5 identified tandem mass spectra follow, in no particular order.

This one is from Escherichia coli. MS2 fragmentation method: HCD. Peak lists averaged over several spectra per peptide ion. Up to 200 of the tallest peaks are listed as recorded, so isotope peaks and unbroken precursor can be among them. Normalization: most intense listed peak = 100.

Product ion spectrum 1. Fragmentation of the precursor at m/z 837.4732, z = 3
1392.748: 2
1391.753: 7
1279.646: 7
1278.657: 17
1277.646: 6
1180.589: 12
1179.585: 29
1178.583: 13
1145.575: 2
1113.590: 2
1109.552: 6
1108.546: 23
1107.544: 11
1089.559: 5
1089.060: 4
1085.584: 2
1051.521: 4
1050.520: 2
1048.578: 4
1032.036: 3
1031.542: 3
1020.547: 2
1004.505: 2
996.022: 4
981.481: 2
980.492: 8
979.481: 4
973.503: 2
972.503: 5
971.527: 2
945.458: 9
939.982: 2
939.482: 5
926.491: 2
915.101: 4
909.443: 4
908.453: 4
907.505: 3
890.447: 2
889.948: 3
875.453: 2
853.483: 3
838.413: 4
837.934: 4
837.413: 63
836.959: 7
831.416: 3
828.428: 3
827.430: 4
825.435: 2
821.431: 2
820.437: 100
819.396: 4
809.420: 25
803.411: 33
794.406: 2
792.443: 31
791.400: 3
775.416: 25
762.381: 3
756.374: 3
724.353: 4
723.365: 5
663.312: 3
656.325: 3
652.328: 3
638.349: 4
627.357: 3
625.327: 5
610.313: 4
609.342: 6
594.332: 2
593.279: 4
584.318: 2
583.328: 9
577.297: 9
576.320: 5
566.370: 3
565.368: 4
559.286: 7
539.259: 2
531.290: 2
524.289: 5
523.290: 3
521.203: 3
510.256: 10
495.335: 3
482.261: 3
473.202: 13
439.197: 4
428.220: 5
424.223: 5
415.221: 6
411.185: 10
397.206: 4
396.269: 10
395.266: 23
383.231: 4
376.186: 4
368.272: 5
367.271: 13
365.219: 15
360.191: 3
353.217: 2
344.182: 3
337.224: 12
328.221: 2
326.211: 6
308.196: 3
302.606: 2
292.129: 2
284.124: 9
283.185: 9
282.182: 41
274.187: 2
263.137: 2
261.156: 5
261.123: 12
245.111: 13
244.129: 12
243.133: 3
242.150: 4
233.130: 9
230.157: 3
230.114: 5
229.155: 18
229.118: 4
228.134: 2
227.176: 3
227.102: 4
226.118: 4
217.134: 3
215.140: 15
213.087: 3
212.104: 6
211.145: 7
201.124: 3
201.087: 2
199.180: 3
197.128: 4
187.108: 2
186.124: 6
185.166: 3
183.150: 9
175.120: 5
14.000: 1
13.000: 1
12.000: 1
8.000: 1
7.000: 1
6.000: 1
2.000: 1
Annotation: y2-NH3 at 244.129; y2 at 261.156; y3 at 424.223; y4 at 523.290; b5-H2O at 609.342; b5-NH3 at 610.313; b5 at 627.357; y5 at 652.328; y6 at 723.365; y7 at 794.406; y8 at 908.453; y8 M+1 at 909.443; y9 at 979.481; y10 at 1050.520; y11 at 1107.544; y12 at 1178.583; y13 at 1277.646
Top candidate: K[Crotonyl]VLAM[Oxidation]LVPALLVAGAANAAEVYNK, 0.90
Monoisotopic mass: 2509.3978 Da
Explained intensity: 9%
Residues whose order the peaks leave open: K1-M5, L6-L11, N23-K24

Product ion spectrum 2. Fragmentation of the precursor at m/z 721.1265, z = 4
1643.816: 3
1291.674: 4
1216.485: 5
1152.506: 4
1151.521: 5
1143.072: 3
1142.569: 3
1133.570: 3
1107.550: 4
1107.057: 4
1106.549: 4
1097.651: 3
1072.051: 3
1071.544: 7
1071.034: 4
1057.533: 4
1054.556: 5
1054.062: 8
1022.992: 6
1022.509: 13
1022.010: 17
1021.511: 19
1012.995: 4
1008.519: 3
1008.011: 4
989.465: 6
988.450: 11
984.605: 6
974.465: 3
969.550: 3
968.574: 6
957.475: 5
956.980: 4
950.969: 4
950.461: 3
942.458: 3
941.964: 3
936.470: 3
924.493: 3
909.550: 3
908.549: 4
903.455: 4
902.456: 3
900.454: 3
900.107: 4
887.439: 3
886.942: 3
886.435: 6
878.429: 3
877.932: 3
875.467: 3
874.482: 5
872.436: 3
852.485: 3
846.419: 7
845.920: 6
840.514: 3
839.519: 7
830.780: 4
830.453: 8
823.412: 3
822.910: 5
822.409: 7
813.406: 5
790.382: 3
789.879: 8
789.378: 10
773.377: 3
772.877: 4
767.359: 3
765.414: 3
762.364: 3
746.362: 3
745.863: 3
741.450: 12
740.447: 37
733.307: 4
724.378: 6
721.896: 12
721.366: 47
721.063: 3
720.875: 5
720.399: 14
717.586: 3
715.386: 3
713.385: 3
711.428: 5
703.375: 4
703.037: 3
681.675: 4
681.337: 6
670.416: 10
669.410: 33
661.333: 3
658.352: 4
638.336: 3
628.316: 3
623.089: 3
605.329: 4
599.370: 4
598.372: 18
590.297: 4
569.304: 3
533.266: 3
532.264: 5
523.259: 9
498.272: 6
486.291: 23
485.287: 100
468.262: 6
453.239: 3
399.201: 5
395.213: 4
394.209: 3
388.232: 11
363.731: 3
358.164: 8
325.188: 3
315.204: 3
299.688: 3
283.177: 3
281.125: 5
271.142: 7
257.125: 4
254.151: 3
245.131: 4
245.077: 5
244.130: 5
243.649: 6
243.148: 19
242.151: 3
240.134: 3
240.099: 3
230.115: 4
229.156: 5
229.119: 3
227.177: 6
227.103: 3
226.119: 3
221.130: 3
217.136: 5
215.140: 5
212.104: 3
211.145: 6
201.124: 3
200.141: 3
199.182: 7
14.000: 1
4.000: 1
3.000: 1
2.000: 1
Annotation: internal EV-CO at 201.124; internal LP at 211.145; internal TL at 215.140; internal FP-CO at 217.136; internal PE at 227.103; internal EV at 229.119; internal VAA at 242.151; y5 2+ at 243.148; y5 2+ M+1 at 243.649; internal FP at 245.131; internal PGV at 254.151; internal QQ at 257.125; b3 at 271.142; y6 2+ at 299.688; internal EEV at 358.164; y4 at 388.232; b4 at 399.201; y5-NH3 at 468.262; y5 at 485.287; y5 M+1 at 486.291; b5 at 498.272; b6 at 569.304; y6 at 598.372; y6 M+1 at 599.370; y7 at 669.410; y7 M+1 at 670.416; y27 4+ at 703.375; y8 at 740.447; y8 M+1 at 741.450; y9 at 839.519; y9 M+1 at 840.514; y17 2+ at 924.493; y10 at 968.574; b19-H2O 2+ at 1012.995; b20 2+ at 1071.544; b20 2+ M+1 at 1072.051; b22-H2O 2+ at 1133.570; b22 2+ at 1142.569; b22 2+ M+1 at 1143.072
Top candidate: AAQQVATLHGGKFPETF[Deamidated]EEVAALPGVGR, 0.90
Monoisotopic mass: 2880.4770 Da
Explained intensity: 42%
Residues whose order the peaks leave open: A2-Q3, T7-G11, K12-E18, G25-R28

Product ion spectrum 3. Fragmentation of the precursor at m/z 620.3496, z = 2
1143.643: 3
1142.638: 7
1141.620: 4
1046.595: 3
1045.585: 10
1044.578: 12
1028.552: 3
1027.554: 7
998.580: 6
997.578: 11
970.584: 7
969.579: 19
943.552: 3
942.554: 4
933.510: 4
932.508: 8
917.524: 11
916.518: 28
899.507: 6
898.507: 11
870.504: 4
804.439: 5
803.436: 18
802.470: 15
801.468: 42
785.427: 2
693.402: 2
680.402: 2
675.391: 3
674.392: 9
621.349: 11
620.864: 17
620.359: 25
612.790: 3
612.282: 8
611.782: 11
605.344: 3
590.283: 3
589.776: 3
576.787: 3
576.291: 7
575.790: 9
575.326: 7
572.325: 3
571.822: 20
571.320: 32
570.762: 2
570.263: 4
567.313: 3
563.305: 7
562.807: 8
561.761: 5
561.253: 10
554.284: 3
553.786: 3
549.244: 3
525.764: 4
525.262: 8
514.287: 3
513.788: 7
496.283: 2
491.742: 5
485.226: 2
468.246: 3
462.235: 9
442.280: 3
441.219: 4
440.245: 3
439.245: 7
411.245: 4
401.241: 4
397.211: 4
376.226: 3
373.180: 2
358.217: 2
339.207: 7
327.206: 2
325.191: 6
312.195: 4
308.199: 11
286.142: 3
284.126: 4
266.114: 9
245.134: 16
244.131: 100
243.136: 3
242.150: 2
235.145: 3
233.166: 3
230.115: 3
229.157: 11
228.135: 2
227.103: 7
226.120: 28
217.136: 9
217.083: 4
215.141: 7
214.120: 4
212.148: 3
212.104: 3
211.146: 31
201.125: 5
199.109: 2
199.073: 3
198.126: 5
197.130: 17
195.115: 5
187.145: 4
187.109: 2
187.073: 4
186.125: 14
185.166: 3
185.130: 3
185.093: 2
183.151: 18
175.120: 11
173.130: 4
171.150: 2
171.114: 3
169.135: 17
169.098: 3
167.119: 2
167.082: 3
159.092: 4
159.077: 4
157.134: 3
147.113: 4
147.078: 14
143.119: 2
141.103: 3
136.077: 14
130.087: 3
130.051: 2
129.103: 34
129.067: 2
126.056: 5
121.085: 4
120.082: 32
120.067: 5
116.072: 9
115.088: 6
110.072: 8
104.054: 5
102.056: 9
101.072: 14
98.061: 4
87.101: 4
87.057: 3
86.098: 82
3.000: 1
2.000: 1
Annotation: L/I immonium at 86.098; L/I immonium M+1 at 87.101; M immonium at 104.054; Y immonium at 136.077; a2 at 167.119; y1 at 175.120; b2 at 195.115; b3 at 308.199; y7 2+ at 401.241; a4 at 411.245; b4 at 439.245; b4 M+1 at 440.245; y4 at 442.280; y5 at 605.344; p 2+ at 620.359; p 2+ M+1 at 620.864; y7 at 801.468; y7 M+1 at 802.470; y8 at 932.508; y8 M+1 at 933.510; y10 at 1142.638; y10 M+1 at 1143.643
Top candidate: PPLMPVYPVAR, 0.99
Monoisotopic mass: 1238.6846 Da
Explained intensity: 22%
Residues whose order the peaks leave open: P5-V6, P8-A10

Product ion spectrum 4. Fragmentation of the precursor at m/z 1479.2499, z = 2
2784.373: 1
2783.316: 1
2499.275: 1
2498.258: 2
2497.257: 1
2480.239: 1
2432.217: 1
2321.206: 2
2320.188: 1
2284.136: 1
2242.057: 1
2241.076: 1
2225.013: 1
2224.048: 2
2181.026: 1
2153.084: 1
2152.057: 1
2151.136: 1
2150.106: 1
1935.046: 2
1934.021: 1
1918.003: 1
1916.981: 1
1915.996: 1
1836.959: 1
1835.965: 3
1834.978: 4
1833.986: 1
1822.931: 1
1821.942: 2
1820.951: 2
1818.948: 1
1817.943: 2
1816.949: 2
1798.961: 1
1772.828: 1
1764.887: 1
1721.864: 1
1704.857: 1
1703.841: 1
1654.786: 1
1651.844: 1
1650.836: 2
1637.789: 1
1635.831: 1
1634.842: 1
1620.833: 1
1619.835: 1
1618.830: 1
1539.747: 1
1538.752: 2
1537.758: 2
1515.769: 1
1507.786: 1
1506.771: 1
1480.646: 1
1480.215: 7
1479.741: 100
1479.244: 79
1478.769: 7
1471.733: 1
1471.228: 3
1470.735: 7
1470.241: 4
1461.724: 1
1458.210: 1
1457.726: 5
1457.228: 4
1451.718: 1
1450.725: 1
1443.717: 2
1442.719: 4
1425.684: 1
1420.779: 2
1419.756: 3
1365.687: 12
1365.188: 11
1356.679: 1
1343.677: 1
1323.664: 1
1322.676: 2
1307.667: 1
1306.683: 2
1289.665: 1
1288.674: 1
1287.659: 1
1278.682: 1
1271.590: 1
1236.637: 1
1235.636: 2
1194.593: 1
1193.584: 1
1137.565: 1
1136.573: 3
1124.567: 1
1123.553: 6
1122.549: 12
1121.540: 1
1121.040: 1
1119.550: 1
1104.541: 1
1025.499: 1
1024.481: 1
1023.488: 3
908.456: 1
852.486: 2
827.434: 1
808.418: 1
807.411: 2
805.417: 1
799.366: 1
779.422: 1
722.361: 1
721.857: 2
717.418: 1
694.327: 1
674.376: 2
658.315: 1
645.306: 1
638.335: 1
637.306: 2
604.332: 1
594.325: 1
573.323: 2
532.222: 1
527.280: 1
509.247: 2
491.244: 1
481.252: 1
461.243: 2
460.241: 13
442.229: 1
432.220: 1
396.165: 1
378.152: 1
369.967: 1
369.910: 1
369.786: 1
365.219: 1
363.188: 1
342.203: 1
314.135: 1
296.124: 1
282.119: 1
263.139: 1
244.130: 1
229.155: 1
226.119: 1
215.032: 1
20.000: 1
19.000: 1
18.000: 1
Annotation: b3 at 282.119; internal PSE-H2O at 296.124; internal PSE at 314.135; y3 at 363.188; b4-H2O at 378.152; b4 at 396.165; y4-H2O at 442.229; y4 at 460.241; y4 M+1 at 461.243; a5 at 481.252; b5-H2O at 491.244; b5 at 509.247; y5 at 573.323; b6 at 637.306; y6 at 674.376; b7 at 694.327; a8 at 779.422; y7 at 805.417; b8 at 807.411; b8 M+1 at 808.418; b9 at 908.456; b10 at 1023.488; b10 M+1 at 1024.481; y9 at 1025.499; y10-H2O at 1104.541; b11-NH3 at 1119.550; y10 at 1122.549; y10 M+1 at 1123.553; y10 M+2 at 1124.567; b11 at 1136.573; b11 M+1 at 1137.565; b12 at 1193.584; b12 M+1 at 1194.593; y11 at 1235.636; y11 M+1 at 1236.637; a13 at 1278.682; b13-H2O at 1288.674; b13-H2O M+1 at 1289.665; b13 at 1306.683; b13 M+1 at 1307.667; y12 at 1322.676; y12 M+1 at 1323.664; b14 at 1419.756; b14 M+1 at 1420.779; y27 2+ at 1450.725; p-H2O 2+ at 1470.241; p-H2O 2+ M+1 at 1470.735; p-H2O 2+ M+2 at 1471.228; p-H2O 2+ M+3 at 1471.733; p 2+ at 1479.244; p 2+ M+1 at 1479.741; b15 at 1506.771; b15 M+1 at 1507.786; b16-NH3 at 1618.830; b16-NH3 M+1 at 1619.835; b16-NH3 M+2 at 1620.833; y16 at 1764.887; b19-NH3 at 1915.996; b19-NH3 M+1 at 1916.981; b19-NH3 M+2 at 1918.003; y18 at 1935.046; b22 at 2284.136; y23-NH3 at 2432.217; b24-H2O at 2480.239; b24 at 2498.258; b24 M+1 at 2499.275
Top candidate: GHSNIQGLTDLGLLSQ[Deamidated]SLPGYMTLPSEK, 0.99
Monoisotopic mass: 2956.4852 Da
Explained intensity: 69%
Residues whose order the peaks leave open: H2-S3, G20-Y21, S26-K28

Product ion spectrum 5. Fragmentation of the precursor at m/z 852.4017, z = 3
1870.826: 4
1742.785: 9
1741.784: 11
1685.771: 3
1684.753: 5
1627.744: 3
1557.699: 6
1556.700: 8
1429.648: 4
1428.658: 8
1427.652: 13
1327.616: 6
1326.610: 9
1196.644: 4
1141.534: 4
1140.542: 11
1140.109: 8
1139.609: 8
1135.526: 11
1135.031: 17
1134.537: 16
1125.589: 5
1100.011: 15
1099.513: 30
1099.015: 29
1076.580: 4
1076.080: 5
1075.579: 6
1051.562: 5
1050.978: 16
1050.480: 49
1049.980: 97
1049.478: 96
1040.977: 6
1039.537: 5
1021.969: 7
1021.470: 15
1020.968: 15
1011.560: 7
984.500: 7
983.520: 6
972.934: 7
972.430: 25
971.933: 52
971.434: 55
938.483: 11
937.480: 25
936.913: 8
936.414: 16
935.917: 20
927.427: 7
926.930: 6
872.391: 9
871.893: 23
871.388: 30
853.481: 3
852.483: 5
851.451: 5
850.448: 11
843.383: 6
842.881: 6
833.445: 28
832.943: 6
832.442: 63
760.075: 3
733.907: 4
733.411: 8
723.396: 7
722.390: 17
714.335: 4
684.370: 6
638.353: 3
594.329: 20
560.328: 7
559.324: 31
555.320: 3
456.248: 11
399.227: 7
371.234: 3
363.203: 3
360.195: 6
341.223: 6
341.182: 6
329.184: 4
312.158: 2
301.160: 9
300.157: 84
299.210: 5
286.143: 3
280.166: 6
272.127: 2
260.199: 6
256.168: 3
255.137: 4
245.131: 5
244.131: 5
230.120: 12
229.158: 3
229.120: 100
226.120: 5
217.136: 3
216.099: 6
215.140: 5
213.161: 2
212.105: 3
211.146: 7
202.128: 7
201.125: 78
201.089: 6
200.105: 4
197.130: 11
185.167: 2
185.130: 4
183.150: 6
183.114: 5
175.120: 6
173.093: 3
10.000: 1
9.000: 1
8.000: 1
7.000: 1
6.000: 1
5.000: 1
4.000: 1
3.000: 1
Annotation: a2 at 201.125; a2 M+1 at 202.128; b2 at 229.120; b2 M+1 at 230.120; internal VGV at 256.168; y2 at 260.199; b3 at 300.157; b3 M+1 at 301.160; internal LAVG at 341.223; a4 at 371.234; b4 at 399.227; b5 at 456.248; b6 at 555.320; y8 at 1039.537
Top candidate: DLAVGVAEGGAETWC[Carbamidomethyl]DRELYCLK, 0.90
Monoisotopic mass: 2554.1832 Da
Explained intensity: 21%
Residues whose order the peaks leave open: D1-L2, A7-C15, D16-C21, L22-K23